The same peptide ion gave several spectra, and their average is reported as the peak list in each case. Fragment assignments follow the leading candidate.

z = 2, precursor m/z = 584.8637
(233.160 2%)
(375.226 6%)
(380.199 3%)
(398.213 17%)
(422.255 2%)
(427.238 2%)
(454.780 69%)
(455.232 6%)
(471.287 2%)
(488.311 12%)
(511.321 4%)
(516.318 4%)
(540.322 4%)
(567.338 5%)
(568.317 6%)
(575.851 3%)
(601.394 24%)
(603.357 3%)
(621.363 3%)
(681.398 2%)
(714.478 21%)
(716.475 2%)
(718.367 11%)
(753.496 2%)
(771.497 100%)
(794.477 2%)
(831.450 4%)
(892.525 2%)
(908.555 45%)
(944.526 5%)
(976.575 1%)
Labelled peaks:
- y3, 375.226
- y4, 488.311
- y5, 601.394
- y6, 714.478
- y7, 771.497
- y8, 908.555
- y8(2+), 454.780
- y9(2+), 511.321
- b3, 398.213
- b4, 455.232
- b5, 568.317
- b6, 681.398
- b7, 794.477
- y4-17, 471.287
- b3-18, 380.199
- b9-18, 976.575
- a2, 233.160
- a4, 427.238
- a5, 540.322
- p-18(2+), 575.851
ID: FIHGLILSIR, probability 99%
Modifications: none
Chemical formula: C56H93N15O12
Matched intensity: 88%
Residues whose order the peaks leave open: S8-R10

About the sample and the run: The biological source of the sample is Zea mays. Method used for fragmentation: CID.